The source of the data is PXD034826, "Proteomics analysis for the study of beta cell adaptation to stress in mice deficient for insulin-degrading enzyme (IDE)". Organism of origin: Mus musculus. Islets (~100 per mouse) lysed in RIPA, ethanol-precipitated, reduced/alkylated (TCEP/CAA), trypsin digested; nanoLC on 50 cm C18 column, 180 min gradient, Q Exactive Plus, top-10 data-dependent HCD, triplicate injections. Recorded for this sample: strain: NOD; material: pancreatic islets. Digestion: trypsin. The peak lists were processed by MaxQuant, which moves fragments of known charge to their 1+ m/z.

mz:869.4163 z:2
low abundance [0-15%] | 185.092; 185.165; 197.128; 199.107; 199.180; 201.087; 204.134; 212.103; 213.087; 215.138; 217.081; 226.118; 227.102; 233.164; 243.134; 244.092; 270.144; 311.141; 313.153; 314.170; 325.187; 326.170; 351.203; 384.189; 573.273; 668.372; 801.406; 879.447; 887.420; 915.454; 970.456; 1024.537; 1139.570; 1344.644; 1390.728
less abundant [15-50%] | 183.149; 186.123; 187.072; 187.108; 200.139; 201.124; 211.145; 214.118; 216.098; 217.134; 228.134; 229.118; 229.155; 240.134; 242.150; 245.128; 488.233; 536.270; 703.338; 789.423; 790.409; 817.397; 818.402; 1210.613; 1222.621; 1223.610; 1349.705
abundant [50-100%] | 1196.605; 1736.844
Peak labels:
ion	m/z
y(2)-H2O	186.123
b(2)	187.072
y(2)-NH3	187.108
y(2)	204.134
y(3)	351.203
y(6)	668.372
y(9)	1024.537
y(10)	1139.570
y(12)	1349.705
Candidates:
1. GESDPIDEVQGFLFGK | high
Mods: none | Matched intensity: 14% | Cleavages seen: 7 of 15 | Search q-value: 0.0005 | Protein match: UDP-glucose:glycoprotein glucosyltransferase 1 (Uggt1, Q6P5E4)